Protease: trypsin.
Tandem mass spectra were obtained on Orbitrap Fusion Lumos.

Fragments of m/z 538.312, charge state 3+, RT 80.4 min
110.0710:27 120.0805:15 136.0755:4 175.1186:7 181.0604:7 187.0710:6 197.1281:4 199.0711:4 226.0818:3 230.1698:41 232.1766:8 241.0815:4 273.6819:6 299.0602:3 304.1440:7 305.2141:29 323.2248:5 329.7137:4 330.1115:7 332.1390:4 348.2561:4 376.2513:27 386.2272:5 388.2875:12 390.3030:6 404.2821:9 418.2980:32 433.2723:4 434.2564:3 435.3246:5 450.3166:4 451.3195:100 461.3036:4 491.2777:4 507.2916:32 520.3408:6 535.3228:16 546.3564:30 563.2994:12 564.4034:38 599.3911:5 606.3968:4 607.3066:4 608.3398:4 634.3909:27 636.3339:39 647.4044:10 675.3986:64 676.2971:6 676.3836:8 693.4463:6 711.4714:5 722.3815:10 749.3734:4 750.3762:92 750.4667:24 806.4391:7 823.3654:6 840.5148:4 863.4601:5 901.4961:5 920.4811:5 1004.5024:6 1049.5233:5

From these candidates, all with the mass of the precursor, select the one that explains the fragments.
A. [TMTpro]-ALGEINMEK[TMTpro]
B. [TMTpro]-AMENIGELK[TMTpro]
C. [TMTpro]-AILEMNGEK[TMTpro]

[TMTpro]-AMENIGELK[TMTpro], listed as B. Counting the matched b and y ions gives 4 for A, 11 for B and 2 for C.

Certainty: almost certain
Annotated peaks: y1 +K[TMTpro] 451.3195, y2 +L 564.4034, y3 +E 693.4463, y4 +G 750.4667, b1 +[TMTpro]-A 376.2513, b2 +M 507.2916, b3 +E 636.3339, b4 +N 750.3762, b5 +I 863.4601, b6 +G 920.4811, b7 +E 1049.5233, a1 348.2561, a3 608.3398, a4 722.3815, int. GE 187.0710, whole tag 305.2141